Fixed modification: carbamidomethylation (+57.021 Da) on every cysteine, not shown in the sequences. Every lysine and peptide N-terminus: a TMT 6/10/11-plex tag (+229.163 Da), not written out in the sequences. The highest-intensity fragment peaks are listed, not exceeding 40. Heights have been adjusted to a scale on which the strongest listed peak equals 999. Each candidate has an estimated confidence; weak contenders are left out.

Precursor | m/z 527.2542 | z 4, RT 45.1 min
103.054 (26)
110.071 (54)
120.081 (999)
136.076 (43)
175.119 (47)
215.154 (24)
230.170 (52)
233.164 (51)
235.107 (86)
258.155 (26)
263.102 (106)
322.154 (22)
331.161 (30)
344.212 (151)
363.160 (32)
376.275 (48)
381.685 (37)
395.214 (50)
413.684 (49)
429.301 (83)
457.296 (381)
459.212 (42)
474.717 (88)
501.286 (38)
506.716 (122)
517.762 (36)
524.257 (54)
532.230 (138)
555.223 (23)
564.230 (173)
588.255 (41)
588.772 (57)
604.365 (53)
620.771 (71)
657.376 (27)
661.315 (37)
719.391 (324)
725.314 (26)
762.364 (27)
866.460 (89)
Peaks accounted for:
  175.119 y1 +R
  322.154 y2 +M[Oxidation]
  459.212 y3 +H
  588.255 y4 +E
  725.314 y5 +H
  363.160 y5 2+
  413.684 y6 2+ +T
  506.716 y8 2+ +GE
  564.230 y9 2+ +D
  620.771 y10 2+ +L
  344.212 b1 +N
  457.296 b2 +I
  604.365 b3 +F
  719.391 b4 +D
  866.460 b5 +F
  258.155 y2-CH4SO
  395.214 y3-CH4SO
  524.257 y4-CH4SO
  661.315 y5-CH4SO
  331.161 y5-CH4SO 2+
  762.364 y6-CH4SO
  381.685 y6-CH4SO 2+
  474.717 y8-CH4SO 2+
  532.230 y9-CH4SO 2+
  555.223 y9-H2O 2+
  588.772 y10-CH4SO 2+
  429.301 a2
  235.107 FD-CO internal
  263.102 FD internal
  110.071 imm(H)
  120.081 imm(F)
  230.170 intact tag
Sequences that fit:
1. NIFDFLDGETHEHM[Oxidation]R - 99%
Modifications: oxidation on M14
Formula: C89[13C]4H137N24[15N]O29S
Calculated mass: 2104.9839 Da
Precursor error: +1.8 ppm
Species: Oceanidesulfovibrio marinus
Precursor neutral mass: 2104.988 Da

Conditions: Origin (species): Oceanidesulfovibrio marinus. Sample details: run type: fraction series; strain: CS1; material: cells. The proteins had been digested by trypsin. Acquisition: HCD on Q Exactive Plus.